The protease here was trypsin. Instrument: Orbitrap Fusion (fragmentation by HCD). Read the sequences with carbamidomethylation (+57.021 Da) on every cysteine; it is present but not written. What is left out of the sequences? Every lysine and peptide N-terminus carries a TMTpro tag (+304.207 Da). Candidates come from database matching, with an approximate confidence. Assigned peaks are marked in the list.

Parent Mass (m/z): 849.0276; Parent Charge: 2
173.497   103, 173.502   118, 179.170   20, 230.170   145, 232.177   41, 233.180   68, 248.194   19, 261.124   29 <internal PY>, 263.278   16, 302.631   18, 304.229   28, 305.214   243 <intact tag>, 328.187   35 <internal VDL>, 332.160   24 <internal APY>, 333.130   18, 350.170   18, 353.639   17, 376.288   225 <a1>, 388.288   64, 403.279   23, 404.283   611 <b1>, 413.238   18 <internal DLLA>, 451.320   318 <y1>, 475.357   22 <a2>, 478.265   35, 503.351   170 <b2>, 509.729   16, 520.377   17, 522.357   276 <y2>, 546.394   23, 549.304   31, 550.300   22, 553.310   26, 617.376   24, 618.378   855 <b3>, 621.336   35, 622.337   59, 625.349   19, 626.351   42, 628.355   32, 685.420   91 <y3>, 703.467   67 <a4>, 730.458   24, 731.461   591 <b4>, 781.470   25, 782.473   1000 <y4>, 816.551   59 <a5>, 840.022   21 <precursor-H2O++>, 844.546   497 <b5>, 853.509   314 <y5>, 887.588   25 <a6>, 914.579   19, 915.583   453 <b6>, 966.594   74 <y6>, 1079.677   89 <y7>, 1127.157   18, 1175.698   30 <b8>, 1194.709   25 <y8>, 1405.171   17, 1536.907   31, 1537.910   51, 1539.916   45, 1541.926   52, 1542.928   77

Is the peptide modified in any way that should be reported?
No, none.

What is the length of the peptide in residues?
Its length is 10 residues.

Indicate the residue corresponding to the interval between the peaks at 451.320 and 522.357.
Subtraction gives 71.037, which matches the residue mass of alanine (A) (71.037).

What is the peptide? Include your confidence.
VVDLLAPYAK
Conf.: high, 99%